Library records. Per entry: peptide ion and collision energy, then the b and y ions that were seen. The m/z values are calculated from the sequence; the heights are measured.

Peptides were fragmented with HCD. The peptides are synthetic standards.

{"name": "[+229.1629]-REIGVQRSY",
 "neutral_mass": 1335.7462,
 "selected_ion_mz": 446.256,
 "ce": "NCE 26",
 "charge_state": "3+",
 "mz": [182.08,193.64,258.16,269.11,314.70,326.67,343.21,392.75,425.21,456.78,515.31,553.27,652.34,709.36,822.45,951.49],
 "int": [460,210,440,210,60,80,120,460,100,570,100,1000,280,840,280,100],
 "ann": ["y1+","b1++","b2++","y2+","b3++","y5++","b4++","b5++","y3+","b6++","b2+","y4+","y5+","y6+","y7+","y8+"]}

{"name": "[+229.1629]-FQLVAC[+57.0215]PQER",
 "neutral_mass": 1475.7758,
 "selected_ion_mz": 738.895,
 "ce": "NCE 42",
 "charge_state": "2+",
 "mz": [175.12,304.16,377.24,432.22,505.30,529.27,618.38,689.30,717.45,760.34,788.49,859.41,948.52,972.49,1100.55],
 "int": [920,110,710,20,1000,390,780,110,500,230,360,180,110,140,140],
 "ann": ["y1+","y2+","b1+","y3+","b2+","y4+","b3+","y5+","b4+","y6+","b5+","y7+","b6+","y8+","y9+"]}

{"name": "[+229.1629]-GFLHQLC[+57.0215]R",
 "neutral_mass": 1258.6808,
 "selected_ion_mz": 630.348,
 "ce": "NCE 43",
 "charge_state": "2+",
 "mz": [175.12,287.19,335.15,342.71,357.18,406.73,434.26,448.23,463.28,547.34,576.29,684.40,713.35,812.46,826.44,925.55,973.50],
 "int": [490,290,130,310,20,330,710,140,30,1000,130,380,140,100,60,20,30],
 "ann": ["y1+","b1+","y2+","b4++","y5++","b5++","b2+","y3+","b6++","b3+","y4+","b4+","y5+","b5+","y6+","b6+","y7+"]}

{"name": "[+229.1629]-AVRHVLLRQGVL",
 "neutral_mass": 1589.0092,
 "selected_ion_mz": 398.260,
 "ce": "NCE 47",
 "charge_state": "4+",
 "mz": [132.10,231.17,278.69,301.21,347.22,392.26,396.76,400.28,434.95,453.30,509.84,556.38,572.35,587.89,693.44,792.50,905.59,1018.67],
 "int": [1000,60,670,860,670,250,860,510,40,840,350,370,50,150,70,40,20,30],
 "ann": ["y1+","y2+","b3++","b1+","b4++","b8+++","b5++","b2+","b9+++","b6++","b7++","b3+","y5+","b8++","b4+","b5+","b6+","b7+"]}

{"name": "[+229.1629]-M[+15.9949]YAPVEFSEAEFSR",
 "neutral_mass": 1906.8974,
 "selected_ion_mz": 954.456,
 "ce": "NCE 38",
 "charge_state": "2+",
 "mz": [175.12,262.15,377.21,409.22,538.26,540.27,609.30,611.31,649.31,708.36,738.34,807.43,825.37,936.47,972.44,1101.48,1200.55,1297.61,1368.64,1531.71],
 "int": [1000,150,510,570,70,230,560,250,20,10,80,70,120,110,300,100,50,570,150,130],
 "ann": ["y1+","y2+","b1+","y3+","y4+","b2+","y5+","b3+","y11++","b4+","y6+","b5+","y7+","b6+","y8+","y9+","y10+","y11+","y12+","y13+"]}

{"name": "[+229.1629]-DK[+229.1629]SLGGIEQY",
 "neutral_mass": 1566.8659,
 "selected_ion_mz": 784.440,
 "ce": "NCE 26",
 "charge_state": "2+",
 "mz": [182.08,310.14,345.20,439.18,480.30,508.81,565.35,629.87,666.31,693.90,702.46,779.39,789.49,902.57,959.59,1016.61,1129.70,1223.68,1258.74],
 "int": [20,60,80,20,40,100,230,640,10,1000,20,10,30,60,30,60,110,90,150],
 "ann": ["y1+","y2+","b1+","y3+","b5++","b6++","b7++","b8++","y6+","b9++","b2+","y7+","b3+","b4+","b5+","b6+","b7+","y9+","b8+"]}

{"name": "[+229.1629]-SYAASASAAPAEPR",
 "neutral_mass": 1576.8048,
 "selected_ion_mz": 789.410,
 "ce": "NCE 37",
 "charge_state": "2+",
 "mz": [175.12,272.17,317.20,401.21,480.27,551.30,569.30,622.34,640.34,709.37,711.38,798.41,867.44,869.45,938.48,956.48,1009.52,1027.52,1098.55,1177.61,1261.62,1306.65],
 "int": [140,1000,230,10,180,220,120,190,60,140,40,80,170,70,200,140,320,140,140,30,110,90],
 "ann": ["y1+","y2+","b1+","y3+","b2+","b3+","y5+","b4+","y6+","b5+","y7+","y8+","b7+","y9+","b8+","y10+","b9+","y11+","y12+","b11+","y13+","b12+"]}

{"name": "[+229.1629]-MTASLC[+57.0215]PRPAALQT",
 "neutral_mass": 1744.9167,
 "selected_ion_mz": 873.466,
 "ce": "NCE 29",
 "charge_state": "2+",
 "mz": [248.12,361.21,462.26,533.30,573.80,600.34,620.33,693.37,733.41,749.91,813.94,853.49,893.44,1013.52,1126.60,1146.60,1213.64,1284.67,1385.72],
 "int": [70,580,280,250,270,90,190,100,200,160,1000,360,460,200,120,60,170,170,430],
 "ann": ["y2+","b1+","b2+","b3+","b8++","y6+","b4+","y13++","b5+","b12++","b13++","y8+","b6+","y9+","y10+","b8+","y11+","y12+","y13+"]}

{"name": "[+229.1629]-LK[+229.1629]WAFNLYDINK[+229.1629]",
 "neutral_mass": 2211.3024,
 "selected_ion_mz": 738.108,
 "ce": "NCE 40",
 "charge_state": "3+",
 "mz": [343.25,350.76,376.28,443.80,479.32,490.32,552.85,603.40,609.87,666.42,700.51,718.43,747.95,805.46,881.49,886.59,935.53,957.63,994.58,1104.70,1108.62,1218.74,1255.69,1326.73,1331.82,1512.80,1609.91],
 "int": [130,210,290,290,500,430,350,380,1000,160,110,380,30,240,290,80,20,120,90,50,70,130,50,20,20,20,20],
 "ann": ["b1+","b2++","y1+","b3++","b4++","y2+","b5++","y3+","b6++","b7++","b2+","y4+","b8++","b9++","y5+","b3+","y11++","b4+","y6+","b5+","y7+","b6+","y8+","y9+","b7+","y10+","b9+"]}

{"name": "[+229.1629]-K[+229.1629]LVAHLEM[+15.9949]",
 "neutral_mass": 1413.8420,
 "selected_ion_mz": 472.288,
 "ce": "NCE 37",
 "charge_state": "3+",
 "mz": [166.05,294.22,295.10,350.76,400.29,435.81,504.34,560.88,587.43,625.41,700.51,799.58,870.62],
 "int": [150,30,20,70,350,1000,820,40,20,30,30,50,110],
 "ann": ["y1+","b1++","y2+","b2++","b3++","b4++","b5++","b6++","b1+","b7++","b2+","b3+","b4+"]}

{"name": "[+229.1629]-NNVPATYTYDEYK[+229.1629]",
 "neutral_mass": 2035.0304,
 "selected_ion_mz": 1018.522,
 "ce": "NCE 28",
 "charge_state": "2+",
 "mz": [344.21,376.28,458.26,539.34,557.32,654.38,668.38,725.41,740.36,783.41,826.46,946.47,989.53,1047.52,1090.57,1210.58,1253.64,1311.63,1368.66,1382.67,1479.72,1497.71,1578.79,1660.77,1692.83],
 "int": [90,120,270,140,1000,10,260,50,30,50,60,50,60,60,30,50,10,50,110,30,520,30,20,20,20],
 "ann": ["b1+","y1+","b2+","y2+","b3+","b4+","y3+","b5+","y10++","y4+","b6+","y5+","b7+","y6+","b8+","y7+","b9+","y8+","b10+","y9+","y10+","b11+","y11+","b12+","y12+"]}

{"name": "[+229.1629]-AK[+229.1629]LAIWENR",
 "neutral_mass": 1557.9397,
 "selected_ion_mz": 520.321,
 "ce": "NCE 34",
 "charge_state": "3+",
 "mz": [175.12,289.16,301.21,329.74,386.28,418.20,421.80,478.34,571.38,604.28,629.88,635.90,658.47,692.92,717.37,771.55,788.40,842.59,901.49,955.67,1141.75],
 "int": [420,780,100,190,330,60,1000,820,390,180,140,520,30,310,170,70,180,100,130,60,20],
 "ann": ["y1+","y2+","b1+","b2++","b3++","y3+","b4++","b5++","b6++","y4+","y8++","b7++","b2+","b8++","y5+","b3+","y6+","b4+","y7+","b5+","b6+"]}

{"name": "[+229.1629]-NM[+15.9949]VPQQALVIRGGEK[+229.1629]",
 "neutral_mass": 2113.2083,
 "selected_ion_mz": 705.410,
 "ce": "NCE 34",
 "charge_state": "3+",
 "mz": [344.21,376.28,491.25,590.32,619.36,762.96],
 "int": [500,500,250,500,750,1000],
 "ann": ["b1+","y1+","b2+","b3+","y4+","y12++"]}